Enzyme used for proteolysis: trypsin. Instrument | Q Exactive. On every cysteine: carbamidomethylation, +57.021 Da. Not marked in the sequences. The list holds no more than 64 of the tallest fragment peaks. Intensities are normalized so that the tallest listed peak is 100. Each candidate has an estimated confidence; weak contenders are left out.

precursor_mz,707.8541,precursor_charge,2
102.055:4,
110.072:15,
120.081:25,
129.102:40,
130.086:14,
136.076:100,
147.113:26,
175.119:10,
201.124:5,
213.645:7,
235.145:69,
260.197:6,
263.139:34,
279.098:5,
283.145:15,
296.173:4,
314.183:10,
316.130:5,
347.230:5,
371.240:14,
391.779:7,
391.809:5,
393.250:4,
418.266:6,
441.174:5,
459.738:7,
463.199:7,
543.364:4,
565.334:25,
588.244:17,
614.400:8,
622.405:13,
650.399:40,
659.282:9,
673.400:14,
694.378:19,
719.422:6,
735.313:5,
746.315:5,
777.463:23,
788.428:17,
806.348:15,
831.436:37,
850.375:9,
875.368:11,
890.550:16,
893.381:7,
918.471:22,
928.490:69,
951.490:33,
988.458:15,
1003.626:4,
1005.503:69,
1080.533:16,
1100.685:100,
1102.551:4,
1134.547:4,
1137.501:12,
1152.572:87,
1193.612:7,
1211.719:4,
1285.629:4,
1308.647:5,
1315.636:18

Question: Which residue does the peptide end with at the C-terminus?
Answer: K, that is, lysine.

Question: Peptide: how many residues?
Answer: 12 residues long.

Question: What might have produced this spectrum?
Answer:
  VYFSSHEFASLK (almost certain)

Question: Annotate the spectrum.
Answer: 147.113 is y1, 260.197 is y2, 347.230 is y3, 418.266 is y4, 565.334 is y5, 694.378 is y6, 831.436 is y7, 918.471 is y8, 459.738 is y8++, 1005.503 is y9, 1152.572 is y10, 1315.636 is y11, 263.139 is b2, 850.375 is b7, 129.102 is y1-H2O, 130.086 is y1-NH3, 1137.501 is b10-H2O, 235.145 is a2, 201.124 is internal SL, 441.174 is internal SSHE, 102.055 is immonium E, 110.072 is immonium H, 120.081 is immonium F, 136.076 is immonium Y